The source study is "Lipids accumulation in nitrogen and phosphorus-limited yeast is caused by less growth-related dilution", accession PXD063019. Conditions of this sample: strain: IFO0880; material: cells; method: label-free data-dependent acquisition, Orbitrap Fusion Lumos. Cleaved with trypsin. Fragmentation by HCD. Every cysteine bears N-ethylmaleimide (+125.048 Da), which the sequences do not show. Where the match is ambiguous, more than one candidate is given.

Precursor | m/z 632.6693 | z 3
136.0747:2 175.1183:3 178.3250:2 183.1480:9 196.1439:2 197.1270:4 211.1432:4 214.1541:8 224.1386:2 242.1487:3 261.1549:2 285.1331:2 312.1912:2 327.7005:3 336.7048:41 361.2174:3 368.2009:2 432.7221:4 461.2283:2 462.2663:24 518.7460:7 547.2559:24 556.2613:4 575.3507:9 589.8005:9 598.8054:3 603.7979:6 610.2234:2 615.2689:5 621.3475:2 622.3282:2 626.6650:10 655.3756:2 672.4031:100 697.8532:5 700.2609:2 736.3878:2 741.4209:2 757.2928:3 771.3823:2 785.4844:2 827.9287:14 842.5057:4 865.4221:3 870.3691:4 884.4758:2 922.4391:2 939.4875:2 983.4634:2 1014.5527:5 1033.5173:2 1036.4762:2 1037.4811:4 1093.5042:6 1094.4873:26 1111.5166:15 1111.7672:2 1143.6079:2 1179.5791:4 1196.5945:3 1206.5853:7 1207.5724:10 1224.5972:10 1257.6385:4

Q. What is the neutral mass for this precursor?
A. It is 1894.986 Da, since (m/z − 1.00728) × 3 gives that value.

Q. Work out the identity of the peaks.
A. 672.4031 y6 | 336.7048 y6++ | 1094.4873 b10-NH3 | 462.2663 y4 | 547.2559 b10-H2O++ | 1111.5166 b10 | 827.9287 y15++ | 1224.5972 b11 | 626.6650 prec-H2O+++ | 1207.5724 b11-NH3 | 575.3507 y5 | 183.1480 internal LP-CO | 214.1541 a2 | 1206.5853 b11-H2O | 518.7460 b9-H2O++ | 1093.5042 b10-H2O | 603.7979 b11-H2O++ | 1014.5527 y10 | 697.8532 y13++ | 842.5057 y8 | 556.2613 b10++ | 432.7221 b7-H2O++ | 1257.6385 y12 | 211.1432 internal LP | 1196.5945 a11 | 327.7005 y6-H2O++ | 361.2174 y3 | 865.4221 b7-NH3 | 175.1183 y1 | 242.1487 b2 | 224.1386 b2-H2O | 1143.6079 y11 | 771.3823 y14++ | 621.3475 b5-H2O | 884.4758 y16++ | 622.3282 b5-NH3 | 655.3756 y6-NH3 | 1036.4762 b9-H2O | 368.2009 b6-H2O++ | 785.4844 y7 | 285.1331 internal FH | 461.2283 b8-H2O++ | 312.1912 internal PIT | 922.4391 b8-NH3

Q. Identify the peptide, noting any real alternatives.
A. QIIFHNEGDGLPITSVR (99%)

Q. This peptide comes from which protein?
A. [RNA-polymerase]-subunit kinase (RHTO0S_06e01310g, A0A061AUW9, Rhodotorula toruloides), residues 767 to 783 (not unique: other genes encoding it, 3).